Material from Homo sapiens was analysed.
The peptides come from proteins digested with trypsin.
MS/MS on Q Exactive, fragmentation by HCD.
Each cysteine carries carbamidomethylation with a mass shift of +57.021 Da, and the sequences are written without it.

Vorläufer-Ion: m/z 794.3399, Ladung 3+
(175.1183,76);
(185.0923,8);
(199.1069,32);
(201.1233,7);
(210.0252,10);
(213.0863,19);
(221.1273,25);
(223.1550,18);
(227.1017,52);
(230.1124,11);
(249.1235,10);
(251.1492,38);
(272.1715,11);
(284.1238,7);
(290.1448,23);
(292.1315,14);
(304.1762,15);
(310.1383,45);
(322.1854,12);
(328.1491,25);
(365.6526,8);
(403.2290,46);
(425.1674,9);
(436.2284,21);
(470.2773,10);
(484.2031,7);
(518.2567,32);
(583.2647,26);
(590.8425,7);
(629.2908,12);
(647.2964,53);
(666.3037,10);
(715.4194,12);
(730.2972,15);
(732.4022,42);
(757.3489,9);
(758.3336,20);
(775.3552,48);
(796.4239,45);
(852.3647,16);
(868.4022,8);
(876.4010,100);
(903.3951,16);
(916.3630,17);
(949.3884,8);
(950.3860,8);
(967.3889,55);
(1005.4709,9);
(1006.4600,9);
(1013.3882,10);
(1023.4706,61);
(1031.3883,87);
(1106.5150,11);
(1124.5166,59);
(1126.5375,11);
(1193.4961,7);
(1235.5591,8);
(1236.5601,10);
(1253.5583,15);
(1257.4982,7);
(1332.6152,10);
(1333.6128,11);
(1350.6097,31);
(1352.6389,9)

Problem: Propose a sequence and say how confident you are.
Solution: HLANM[+15.9949]M[+15.9949]GEDPETFTQEDIDR [very high]

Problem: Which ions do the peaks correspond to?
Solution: 175.12 -> y1+, 290.14 -> y2+, 403.23 -> y3+, 518.26 -> y4+, 647.30 -> y5+, 775.36 -> y6+, 876.40 -> y7+, 1023.47 -> y8+, 1124.52 -> y9+, 1253.56 -> y10+, 1350.61 -> y11+, 251.15 -> b2+, 322.19 -> b3+, 436.23 -> b4+, 583.26 -> b5+, 292.13 -> b5++, 730.30 -> b6+, 365.65 -> b6++, 916.36 -> b8+, 1031.39 -> b9+, 629.29 -> y5-H2O+, 757.35 -> y6-H2O+, 758.33 -> y6-NH3+, 1106.52 -> y9-H2O+, 1235.56 -> y10-H2O+, 304.18 -> b3-H2O+, 666.30 -> b6-CH4SO+, 852.36 -> b8-CH4SO+, 967.39 -> b9-CH4SO+, 223.16 -> a2+, 185.09 -> internal DP-CO, 199.11 -> internal PE-CO, 213.09 -> internal DP, 221.13 -> internal TF-CO, 227.10 -> internal PE, 230.11 -> internal TQ, 249.12 -> internal TF, 310.14 -> internal PET-H2O, 328.15 -> internal PET, 1236.56 -> y10-H2O+ M+1

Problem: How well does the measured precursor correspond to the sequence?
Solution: The calculated value is m/z 794.3389, and the resulting error is +1.3 ppm.

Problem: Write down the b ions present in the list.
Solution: b2, b3, b4, b5, b6, b8 and b9.

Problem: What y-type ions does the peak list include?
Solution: y1, y2, y3, y4, y5, y6, y7, y8, y9, y10 and y11.